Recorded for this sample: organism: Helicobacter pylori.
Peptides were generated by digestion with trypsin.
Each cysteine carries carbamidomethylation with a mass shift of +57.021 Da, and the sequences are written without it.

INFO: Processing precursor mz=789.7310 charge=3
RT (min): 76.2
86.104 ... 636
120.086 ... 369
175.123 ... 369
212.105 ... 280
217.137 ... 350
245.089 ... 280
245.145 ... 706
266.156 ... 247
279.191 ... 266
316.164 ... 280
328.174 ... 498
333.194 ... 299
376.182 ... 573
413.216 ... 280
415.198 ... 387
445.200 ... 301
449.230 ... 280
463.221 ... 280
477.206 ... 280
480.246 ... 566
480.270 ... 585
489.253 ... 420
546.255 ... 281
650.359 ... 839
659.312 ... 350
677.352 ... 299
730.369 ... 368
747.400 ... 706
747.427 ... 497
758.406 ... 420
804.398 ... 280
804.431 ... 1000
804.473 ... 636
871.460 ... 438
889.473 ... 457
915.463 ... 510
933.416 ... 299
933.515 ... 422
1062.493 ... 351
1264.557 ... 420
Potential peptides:
#1 TPFMLSVLLTSDEEGPGIFGTR (90%)
Precursor error: -4.9 ppm
Intensity explained: 39%
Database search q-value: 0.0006
Neutral mass: 2366.171 Da
Order not fixed by the main ion series: T1-M4, L5-L8, L9-T10, S11-E14, G17-I18, G20-R22
Labelled peaks: y3 (333.194), y4 (480.246), y6 (650.359), y7 (747.427), y8 (804.431), y12 (1264.557), b4 (477.206), b8 (889.473), y3-17 (316.164), y4-17 (463.221), y9-18 (915.463), b6-18 (659.312), b8-18 (871.460), int(PFML) (489.253)